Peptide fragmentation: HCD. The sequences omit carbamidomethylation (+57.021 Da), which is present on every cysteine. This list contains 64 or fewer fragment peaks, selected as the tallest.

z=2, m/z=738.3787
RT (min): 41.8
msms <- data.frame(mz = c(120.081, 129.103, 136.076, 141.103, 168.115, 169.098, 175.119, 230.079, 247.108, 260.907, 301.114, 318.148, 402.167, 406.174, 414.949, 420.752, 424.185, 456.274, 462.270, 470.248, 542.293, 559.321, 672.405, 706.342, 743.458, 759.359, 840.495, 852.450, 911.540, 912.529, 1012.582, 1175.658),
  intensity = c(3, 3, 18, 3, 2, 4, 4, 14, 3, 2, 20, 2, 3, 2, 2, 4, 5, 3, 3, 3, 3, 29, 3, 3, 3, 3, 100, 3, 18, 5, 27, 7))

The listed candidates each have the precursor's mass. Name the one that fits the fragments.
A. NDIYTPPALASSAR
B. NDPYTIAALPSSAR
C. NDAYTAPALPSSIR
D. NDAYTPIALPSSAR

Answer: C
Matched b and y ions stand at 2 for A, 2 for B, 12 for C and 7 for D.

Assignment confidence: confident, 99%
What each peak is:
m/z 136.08: imm Y
m/z 141.10: int AP-CO
m/z 169.10: int AP
m/z 175.12: y1
m/z 230.08: b2
m/z 301.11: b3
m/z 420.75: y8++
m/z 456.27: y9++
m/z 462.27: y4
m/z 542.29: y5-NH3
m/z 559.32: y5
m/z 672.41: y6
m/z 840.50: y8
m/z 911.54: y9
m/z 1012.58: y10
m/z 1175.66: y11